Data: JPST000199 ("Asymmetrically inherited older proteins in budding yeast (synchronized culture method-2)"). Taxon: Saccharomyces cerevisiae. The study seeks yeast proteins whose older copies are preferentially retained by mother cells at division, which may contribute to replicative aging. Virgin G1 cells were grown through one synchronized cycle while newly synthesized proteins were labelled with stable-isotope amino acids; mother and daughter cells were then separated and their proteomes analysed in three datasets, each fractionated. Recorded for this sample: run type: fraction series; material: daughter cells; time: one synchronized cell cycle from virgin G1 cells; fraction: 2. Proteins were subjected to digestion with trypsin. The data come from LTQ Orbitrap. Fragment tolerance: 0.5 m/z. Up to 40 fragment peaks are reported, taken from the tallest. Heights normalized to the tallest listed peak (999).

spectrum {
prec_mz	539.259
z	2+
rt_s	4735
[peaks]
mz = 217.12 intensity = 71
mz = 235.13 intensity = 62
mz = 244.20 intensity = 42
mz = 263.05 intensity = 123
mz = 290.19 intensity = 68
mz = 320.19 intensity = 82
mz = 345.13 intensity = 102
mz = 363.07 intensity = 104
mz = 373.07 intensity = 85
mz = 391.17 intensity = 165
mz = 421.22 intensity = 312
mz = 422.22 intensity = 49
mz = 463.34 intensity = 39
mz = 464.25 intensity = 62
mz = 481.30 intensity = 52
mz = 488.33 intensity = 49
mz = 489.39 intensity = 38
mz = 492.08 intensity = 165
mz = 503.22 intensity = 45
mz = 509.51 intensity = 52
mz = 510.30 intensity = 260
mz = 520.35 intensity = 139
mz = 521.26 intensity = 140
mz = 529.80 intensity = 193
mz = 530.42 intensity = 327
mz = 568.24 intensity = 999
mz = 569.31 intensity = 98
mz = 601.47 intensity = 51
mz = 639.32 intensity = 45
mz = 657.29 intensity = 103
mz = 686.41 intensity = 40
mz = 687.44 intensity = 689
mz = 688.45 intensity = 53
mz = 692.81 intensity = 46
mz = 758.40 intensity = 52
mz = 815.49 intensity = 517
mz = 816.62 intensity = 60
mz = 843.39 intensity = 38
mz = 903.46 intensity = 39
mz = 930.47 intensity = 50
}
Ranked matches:
* FDGALFMDR[Label:13C(6)] | 98%
Mods: a heavy SILAC label on R9
Elemental formula: C42[13C]6H70N12O14S
Monoisotopic mass: 1076.5056 Da
Intensity explained: 40%
Protein: Serine/arginine (SR)-type shuttling mRNA binding protein GBP2 (GBP2, P25555)
Taxon: Saccharomyces cerevisiae
Order taken from the database: L5-R9
Annotated peaks: {"a2": 235.13, "b2": 263.05, "b3": 320.19, "b4-H2O": 373.07, "b4": 391.17, "parent-H2O^2+": 530.42, "y5": 687.44, "y5 iso1": 688.45, "y6": 758.40, "y7": 815.49, "y7 iso1": 816.62, "y8": 930.47}